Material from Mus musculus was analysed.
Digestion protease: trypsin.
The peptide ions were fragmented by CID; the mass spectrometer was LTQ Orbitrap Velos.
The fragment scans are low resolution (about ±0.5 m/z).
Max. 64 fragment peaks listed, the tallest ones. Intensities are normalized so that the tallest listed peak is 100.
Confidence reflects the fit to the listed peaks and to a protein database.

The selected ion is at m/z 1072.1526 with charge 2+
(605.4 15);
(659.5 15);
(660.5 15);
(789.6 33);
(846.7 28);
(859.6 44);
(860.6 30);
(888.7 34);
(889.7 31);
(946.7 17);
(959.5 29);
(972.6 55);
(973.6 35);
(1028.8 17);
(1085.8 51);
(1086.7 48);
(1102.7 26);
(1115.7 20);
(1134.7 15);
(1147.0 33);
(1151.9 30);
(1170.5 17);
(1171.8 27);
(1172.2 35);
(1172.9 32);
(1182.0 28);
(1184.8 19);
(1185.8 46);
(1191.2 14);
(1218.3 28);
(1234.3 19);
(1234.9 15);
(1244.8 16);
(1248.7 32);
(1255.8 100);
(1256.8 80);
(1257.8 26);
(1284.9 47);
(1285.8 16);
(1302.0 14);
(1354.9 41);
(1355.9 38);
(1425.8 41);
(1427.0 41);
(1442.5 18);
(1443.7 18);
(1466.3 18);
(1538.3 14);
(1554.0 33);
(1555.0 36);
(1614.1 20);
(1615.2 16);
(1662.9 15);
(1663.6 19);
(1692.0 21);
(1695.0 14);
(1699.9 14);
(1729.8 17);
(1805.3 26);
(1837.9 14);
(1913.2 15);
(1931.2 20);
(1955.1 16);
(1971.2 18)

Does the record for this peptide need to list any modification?
Modifications to report: none.

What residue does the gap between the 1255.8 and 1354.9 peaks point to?
Gap: 99.1 | Match: valine (V) | Residue mass: 99.1

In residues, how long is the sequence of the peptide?
Peptide length = 19 residues.

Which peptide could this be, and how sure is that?
- LLILHQAVAVILSLEQQVR (99%)

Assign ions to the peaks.
659.5,y5
859.6,y7
972.6,y8
1085.8,y9
1184.8,y10
1255.8,y11
1354.9,y12
1425.8,y13
1554.0,y14
789.6,b7
888.7,b8
1171.8,b11
1284.9,b12
1614.1,b15
959.5,y17++ or b9
860.6,y7 iso1
973.6,y8 iso1
1256.8,y11 iso1
1285.8,b12 iso1
1355.9,y12 iso1
1427.0,y13 iso1
1555.0,y14 iso1
1615.2,b15 iso1

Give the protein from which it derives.
Transcription factor E2-alpha (Tcf3, P15806), residues 586 to 604; it is shared, with other genes numbering 2.

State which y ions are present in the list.
y5, y7, y8, y9, y10, y11, y12, y13 and y14.

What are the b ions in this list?
b7, b8, b11, b12 and b15.